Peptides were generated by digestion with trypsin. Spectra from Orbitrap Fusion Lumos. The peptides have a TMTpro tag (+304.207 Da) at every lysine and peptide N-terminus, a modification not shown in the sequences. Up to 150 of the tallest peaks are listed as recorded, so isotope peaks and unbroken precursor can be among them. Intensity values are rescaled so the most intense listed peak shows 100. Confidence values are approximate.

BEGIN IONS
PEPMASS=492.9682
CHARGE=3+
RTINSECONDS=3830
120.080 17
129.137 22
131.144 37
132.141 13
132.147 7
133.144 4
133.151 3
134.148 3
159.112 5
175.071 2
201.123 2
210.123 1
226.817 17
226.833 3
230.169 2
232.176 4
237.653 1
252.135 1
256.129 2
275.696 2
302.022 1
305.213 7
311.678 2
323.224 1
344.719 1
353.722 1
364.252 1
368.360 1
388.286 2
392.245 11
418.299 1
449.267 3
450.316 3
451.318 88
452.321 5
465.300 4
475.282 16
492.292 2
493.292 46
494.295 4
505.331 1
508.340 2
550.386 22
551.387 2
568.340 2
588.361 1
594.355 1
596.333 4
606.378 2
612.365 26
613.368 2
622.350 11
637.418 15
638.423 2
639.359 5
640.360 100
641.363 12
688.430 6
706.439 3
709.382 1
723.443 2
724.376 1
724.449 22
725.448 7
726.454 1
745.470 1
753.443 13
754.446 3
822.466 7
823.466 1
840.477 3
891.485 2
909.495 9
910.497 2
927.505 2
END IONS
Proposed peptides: {"STFISSVK": "99%"}
Formula: C55[13C]14H115N11[15N]4O19 | Calculated monoisotopic mass: 1475.8845 Da | Share of listed intensity explained: 79% | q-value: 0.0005 | Neutral mass: 1475.883 Da
Fragment matches: 120.080 imm(F); 129.137 reporter ion; 131.144 reporter ion; 132.141 reporter ion; 132.147 reporter ion; 133.144 reporter ion; 133.151 reporter ion; 134.148 reporter ion; 175.071 int SS; 201.123 int IS; 275.696 y2^2; 305.213 intact tag; 353.722 y4-H2O^2; 364.252 a1; 392.245 b1; 451.318 y1; 452.321 y1 isotope; 465.300 a2; 475.282 b2-H2O; 550.386 y2; 551.387 y2 isotope; 612.365 a3; 613.368 a3 isotope; 622.350 b3-H2O; 637.418 y3; 638.423 y3 isotope; 640.360 b3; 641.363 b3 isotope; 706.439 y4-H2O; 724.449 y4; 725.448 a4; 726.454 a4 isotope; 753.443 b4; 754.446 b4 isotope; 822.466 b5-H2O; 823.466 b5-H2O isotope; 840.477 b5; 909.495 b6-H2O; 910.497 b6-H2O isotope; 927.505 b6